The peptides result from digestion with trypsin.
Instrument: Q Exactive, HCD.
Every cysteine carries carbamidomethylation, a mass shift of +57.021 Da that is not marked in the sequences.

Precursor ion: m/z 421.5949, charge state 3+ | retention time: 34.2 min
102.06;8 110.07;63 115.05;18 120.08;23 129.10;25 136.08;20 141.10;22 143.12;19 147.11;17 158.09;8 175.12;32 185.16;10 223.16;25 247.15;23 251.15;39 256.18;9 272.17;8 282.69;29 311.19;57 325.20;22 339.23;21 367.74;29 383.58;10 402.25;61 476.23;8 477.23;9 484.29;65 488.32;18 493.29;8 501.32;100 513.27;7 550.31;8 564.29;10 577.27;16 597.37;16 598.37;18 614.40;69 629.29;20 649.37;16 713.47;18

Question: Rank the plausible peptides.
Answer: {"HIGK[+114.0429]VLVQVR": 0.99}

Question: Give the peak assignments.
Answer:
y(4): 501.32
y(5): 614.40
y(4)-NH3: 484.29
Imm-H: 110.07
y(3): 402.25
b(2): 251.15
y(1): 175.12
a(2): 223.16
b(5)^2+: 325.20
y(6): 713.47
y(5)-NH3: 597.37
b(5): 649.37
y(2)-H2O: 256.18
b(4): 550.31
y(1)-NH3: 158.09

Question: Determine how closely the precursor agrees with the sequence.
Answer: Against the calculated m/z of 421.5946, the error is +0.8 ppm.

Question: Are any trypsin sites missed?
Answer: No site was missed.

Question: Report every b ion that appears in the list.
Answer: b2, b4 and b5.